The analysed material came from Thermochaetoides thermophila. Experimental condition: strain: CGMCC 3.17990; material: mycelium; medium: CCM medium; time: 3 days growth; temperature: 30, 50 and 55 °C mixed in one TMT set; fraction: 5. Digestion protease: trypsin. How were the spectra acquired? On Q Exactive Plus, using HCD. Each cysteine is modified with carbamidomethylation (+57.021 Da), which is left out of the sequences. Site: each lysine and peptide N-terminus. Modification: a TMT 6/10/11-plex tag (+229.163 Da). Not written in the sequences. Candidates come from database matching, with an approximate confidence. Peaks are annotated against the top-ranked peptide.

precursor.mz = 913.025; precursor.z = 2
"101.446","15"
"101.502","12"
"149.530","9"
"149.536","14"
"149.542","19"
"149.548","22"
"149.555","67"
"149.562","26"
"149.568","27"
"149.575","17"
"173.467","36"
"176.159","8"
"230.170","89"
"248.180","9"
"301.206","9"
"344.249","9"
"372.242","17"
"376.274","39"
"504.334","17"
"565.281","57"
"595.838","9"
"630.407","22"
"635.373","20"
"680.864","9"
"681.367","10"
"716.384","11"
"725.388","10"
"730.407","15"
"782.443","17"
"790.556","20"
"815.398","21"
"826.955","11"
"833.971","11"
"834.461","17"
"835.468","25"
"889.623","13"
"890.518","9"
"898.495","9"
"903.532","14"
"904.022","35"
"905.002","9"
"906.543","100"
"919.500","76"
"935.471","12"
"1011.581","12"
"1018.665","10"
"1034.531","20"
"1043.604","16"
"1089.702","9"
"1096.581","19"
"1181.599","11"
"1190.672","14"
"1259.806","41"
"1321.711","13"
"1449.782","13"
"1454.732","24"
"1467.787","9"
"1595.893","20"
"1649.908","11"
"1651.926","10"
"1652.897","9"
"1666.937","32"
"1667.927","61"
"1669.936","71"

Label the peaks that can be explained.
{"y1+": 376.274, "y2+": 504.334, "y3+": 635.373, "y4+": 782.443, "y5+": 919.500, "y6+": 1034.531, "y7+": 1181.599, "b4+": 906.543, "b5+": 1043.604, "b6+": 1190.672, "b6++": 595.838, "b7+": 1321.711, "b8+": 1449.782, "b8++": 725.388, "b8-H2O++": 716.384, "precursor-H2O++": 904.022, "whole tag": 230.170}

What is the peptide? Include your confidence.
GKFDHFMQK (prob. 99%)

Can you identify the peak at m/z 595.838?
m/z 595.838 = b6++; the first 6 residues (GKFDHF), charge 2+.

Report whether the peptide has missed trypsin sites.
1 missed: after K2.